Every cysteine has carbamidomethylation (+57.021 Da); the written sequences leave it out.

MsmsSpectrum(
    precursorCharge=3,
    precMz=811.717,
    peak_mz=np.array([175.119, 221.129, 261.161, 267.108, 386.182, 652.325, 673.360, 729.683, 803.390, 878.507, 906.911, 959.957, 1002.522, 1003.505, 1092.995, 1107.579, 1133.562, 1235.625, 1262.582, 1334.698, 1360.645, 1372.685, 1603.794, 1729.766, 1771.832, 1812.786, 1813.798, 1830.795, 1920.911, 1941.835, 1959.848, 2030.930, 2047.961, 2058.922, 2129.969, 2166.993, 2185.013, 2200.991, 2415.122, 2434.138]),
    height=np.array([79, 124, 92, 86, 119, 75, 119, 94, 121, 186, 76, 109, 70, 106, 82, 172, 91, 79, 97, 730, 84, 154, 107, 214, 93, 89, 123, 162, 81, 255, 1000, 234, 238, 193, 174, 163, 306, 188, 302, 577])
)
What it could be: {"TFHEFFHDHQNDSLNLLYR": "99%"}
PTMs: none
Intensity explained: 29%
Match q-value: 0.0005
Protein's organism: Nematostella vectensis
Assigned peaks: 175.119: y1+, 221.129: a2+, 386.182: b3+, 878.507: y7+, 959.957: y15++, 1092.995: y17++, 1107.579: y9+, 1235.625: y10+, 1372.685: y11+, 1771.832: y14+, 2030.930: y16-NH3+, 2047.961: y16+, 2166.993: y17-H2O+, 2185.013: y17+

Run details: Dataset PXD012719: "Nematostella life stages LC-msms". Sample source (organism): Nematostella vectensis. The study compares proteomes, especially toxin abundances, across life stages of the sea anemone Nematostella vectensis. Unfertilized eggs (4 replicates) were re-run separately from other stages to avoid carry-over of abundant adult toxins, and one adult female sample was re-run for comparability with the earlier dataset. Digestion protease: trypsin. Instrument: Q Exactive. The peak lists were processed by MaxQuant, which moves fragments of known charge to their 1+ m/z.